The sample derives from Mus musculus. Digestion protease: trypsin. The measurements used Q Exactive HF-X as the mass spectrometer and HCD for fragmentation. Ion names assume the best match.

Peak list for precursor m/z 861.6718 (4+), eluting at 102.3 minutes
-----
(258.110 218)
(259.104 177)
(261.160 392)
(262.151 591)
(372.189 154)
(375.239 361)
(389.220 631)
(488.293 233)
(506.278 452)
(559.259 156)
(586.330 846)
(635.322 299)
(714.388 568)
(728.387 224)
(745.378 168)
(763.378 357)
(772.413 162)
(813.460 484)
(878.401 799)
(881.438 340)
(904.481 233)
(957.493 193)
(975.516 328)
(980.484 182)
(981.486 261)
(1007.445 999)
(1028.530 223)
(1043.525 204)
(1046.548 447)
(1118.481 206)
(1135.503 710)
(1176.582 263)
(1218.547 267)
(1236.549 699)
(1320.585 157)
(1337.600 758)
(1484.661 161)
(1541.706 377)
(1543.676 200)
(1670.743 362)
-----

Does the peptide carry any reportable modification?
No.

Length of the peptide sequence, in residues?
Peptide length = 32 residues.

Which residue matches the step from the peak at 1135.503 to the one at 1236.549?
Peak-to-peak difference 101.046; matches threonine (T), residue mass 101.048.

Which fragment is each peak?
258.110: QE internal
259.104: SGN internal
261.160: b2
262.151: y2
372.189: b3-NH3
375.239: y3
389.220: b3
488.293: b4
506.278: y4
559.259: y9-H2O++
635.322: y5
745.378: y6-H2O
763.378: y6
772.413: b7-NH3
878.401: y7
904.481: b8
957.493: b9-H2O
975.516: b9
1007.445: y8
1028.530: b10-H2O
1046.548: b10
1118.481: y9-NH3
1135.503: y9
1218.547: y10-H2O
1236.549: y10
1320.585: y11-NH3
1337.600: y11
1484.661: y12
1541.706: y13
1670.743: y14

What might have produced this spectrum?
LFQVSTLDAALSGNLSGVEGFTTQEDQEMLSR, 99%

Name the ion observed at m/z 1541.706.
The annotation at m/z 1541.706 is y13, which stands for the last 13 residues (GFTTQEDQEMLSR), charge 1+.